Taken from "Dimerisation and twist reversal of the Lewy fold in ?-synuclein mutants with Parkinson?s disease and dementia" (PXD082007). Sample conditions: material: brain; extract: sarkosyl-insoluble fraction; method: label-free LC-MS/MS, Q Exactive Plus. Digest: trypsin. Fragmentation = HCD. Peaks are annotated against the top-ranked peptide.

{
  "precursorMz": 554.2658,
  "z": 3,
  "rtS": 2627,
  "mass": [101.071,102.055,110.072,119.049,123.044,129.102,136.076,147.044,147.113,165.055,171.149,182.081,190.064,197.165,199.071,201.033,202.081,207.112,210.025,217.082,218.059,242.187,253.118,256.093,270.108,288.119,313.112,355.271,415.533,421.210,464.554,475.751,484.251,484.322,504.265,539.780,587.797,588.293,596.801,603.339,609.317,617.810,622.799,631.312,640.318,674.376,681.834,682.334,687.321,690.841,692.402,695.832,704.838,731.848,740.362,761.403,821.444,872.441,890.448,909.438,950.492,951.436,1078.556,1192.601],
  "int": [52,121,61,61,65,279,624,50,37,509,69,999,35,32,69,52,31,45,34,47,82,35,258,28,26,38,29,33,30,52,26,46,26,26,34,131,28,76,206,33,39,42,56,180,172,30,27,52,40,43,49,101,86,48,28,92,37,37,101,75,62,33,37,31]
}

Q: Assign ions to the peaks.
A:
m/z 182.081: y1
m/z 253.118: y2
m/z 242.187: b2
m/z 355.271: b3
m/z 692.402: b6
m/z 821.444: b7
m/z 950.492: b8
m/z 475.751: b8++
m/z 1078.556: b9
m/z 539.780: b9++
m/z 1192.601: b10
m/z 596.801: b10++
m/z 640.318: b11++
m/z 704.838: b12++
m/z 740.362: b13++
m/z 587.797: b10-H2O++
m/z 588.293: b10-NH3++
m/z 631.312: b11-H2O++
m/z 695.832: b12-H2O++
m/z 731.848: b13-NH3++
m/z 199.071: SE-H2O internal
m/z 202.081: NS internal
m/z 217.082: SE internal
m/z 270.108: SEA-H2O internal
m/z 288.119: SEA internal
m/z 101.071: imm Q
m/z 102.055: imm E
m/z 110.072: imm H
m/z 136.076: imm Y

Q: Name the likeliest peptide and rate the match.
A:
* KLLEAHEEQNSEAY (prob. 99%)